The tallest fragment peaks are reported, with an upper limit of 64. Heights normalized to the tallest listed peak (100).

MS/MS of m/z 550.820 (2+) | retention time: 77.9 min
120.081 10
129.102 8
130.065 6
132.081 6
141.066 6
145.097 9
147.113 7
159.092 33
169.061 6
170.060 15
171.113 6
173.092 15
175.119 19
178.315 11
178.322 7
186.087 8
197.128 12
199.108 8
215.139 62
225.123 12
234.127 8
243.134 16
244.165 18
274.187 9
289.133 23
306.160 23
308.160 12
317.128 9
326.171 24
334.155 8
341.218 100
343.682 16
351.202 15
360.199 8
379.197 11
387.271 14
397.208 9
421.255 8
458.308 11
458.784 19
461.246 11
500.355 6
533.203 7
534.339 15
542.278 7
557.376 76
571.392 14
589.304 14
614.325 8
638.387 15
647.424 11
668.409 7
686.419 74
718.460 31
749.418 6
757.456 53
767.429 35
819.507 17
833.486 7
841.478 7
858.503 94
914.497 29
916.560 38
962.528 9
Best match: ELTAEGLLVR
Confidence: 99%
PTMs: none
Molecular formula: C48H85N13O16
Theoretical neutral mass: 1099.6237 Da
Bonds covered: 8 of 9
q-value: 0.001
Residues whose order the peaks leave open: E1-L2
Explained peaks: y1+ 175.12 | a2+ 215.14 | b2-H2O+ 225.12 | b2+ 243.13 | y2+ 274.19 | b3-H2O+ 326.17 | y3+ 387.27 | b4-H2O+ 397.21 | y4+ 500.36 | y5+ 557.38 | y6-H2O+ 668.41 | y6+ 686.42 | y7+ 757.46 | y8-NH3+ 841.48 | y8+ 858.50
Apparently also in the isolation window: HGILLIADEVQTGAGR, charge 3, m/z 550.64; its peaks: y4+ 360.20 | b4+ 421.26 | y5+ 461.25 | b5+ 534.34 | y6+ 589.30 | b6+ 647.42 | b7+ 718.46 | b8+ 833.49 | b9+ 962.53

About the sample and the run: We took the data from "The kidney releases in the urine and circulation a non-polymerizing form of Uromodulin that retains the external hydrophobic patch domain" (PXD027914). The digestion used trypsin. Fragmentation = HCD.